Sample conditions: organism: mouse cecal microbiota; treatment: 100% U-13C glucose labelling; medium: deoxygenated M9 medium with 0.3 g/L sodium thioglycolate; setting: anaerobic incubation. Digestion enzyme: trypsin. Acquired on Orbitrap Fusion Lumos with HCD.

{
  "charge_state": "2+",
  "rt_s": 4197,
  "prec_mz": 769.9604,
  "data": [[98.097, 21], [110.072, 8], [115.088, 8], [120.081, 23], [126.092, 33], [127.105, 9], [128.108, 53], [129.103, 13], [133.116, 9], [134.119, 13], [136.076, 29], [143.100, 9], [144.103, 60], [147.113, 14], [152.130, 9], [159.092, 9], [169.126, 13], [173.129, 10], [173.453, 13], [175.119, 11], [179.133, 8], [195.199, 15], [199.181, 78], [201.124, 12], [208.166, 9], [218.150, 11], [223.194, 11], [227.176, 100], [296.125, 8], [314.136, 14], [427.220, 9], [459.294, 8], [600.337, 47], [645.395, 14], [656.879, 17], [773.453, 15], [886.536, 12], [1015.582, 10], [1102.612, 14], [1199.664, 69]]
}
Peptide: IIIPSEIQSVAGLAK (secure, 99%)
Mods: none
Formula: C70H123N17O21
Mass error: -1.1 ppm
Share of listed intensity explained: 55%
Bonds covered: 10 of 14
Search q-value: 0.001
Precursor neutral mass: 1537.906 Da
Stretches of unproven order: S9-V10, A11-L13
Matched peaks:
  129.103 y1-H2O
  147.113 y1
  199.181 a2
  201.124 y2-NH3
  218.150 y2
  227.176 b2
  296.125 int PSE-H2O
  314.136 int PSE
  427.220 int IPSE
  459.294 y5
  600.337 y12 2+
  645.395 y7
  656.879 y13 2+
  773.453 y8
  886.536 y9
  1015.582 y10
  1102.612 y11
  1199.664 y12